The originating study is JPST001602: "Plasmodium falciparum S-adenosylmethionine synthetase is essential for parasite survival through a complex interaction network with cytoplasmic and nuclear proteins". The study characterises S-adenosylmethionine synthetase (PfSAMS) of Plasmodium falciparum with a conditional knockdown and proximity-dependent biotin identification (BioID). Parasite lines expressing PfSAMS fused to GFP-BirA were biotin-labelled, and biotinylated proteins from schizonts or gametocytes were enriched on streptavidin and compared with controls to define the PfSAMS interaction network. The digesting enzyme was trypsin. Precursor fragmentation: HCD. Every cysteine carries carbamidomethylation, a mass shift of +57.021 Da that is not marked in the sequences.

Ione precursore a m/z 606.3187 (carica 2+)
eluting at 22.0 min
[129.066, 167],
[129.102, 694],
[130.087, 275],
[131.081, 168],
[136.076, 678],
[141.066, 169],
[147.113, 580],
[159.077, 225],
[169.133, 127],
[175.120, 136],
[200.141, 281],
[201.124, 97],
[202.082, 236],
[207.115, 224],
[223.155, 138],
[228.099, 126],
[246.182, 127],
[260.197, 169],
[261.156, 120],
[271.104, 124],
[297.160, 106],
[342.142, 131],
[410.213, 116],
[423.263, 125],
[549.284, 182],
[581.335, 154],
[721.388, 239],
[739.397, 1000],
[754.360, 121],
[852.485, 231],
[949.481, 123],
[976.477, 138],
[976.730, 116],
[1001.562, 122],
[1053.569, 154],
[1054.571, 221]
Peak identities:
y1-H2O	129.102
y1-NH3	130.087
a2	131.081
immonium Y	136.076
b2-H2O	141.066
y1	147.113
b2	159.077
internal SN	202.082
b3-H2O	228.099
y2	260.197
b4-H2O	342.142
y3	423.263
y5	581.335
y7-H2O	721.388
y7	739.397
y8	852.485
y9-NH3	949.481
y10	1053.569
Proposed sequence: ASSNLGTGTYLK
P(correct): 0.99
Modified residues: none | Elemental formula: C52H86N14O19 | Monoisotopic mass: 1210.6194 Da | Precursor mass error: +2.9 ppm | Matched intensity: 67% | Bonds covered: 7 of 11 | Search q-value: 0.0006 | Observed mass: 1210.623 Da | Cleavage: one end was not made by the enzyme | Residues whose order the peaks leave open: A1-S2, S3-N4, G6-T7, G8-T9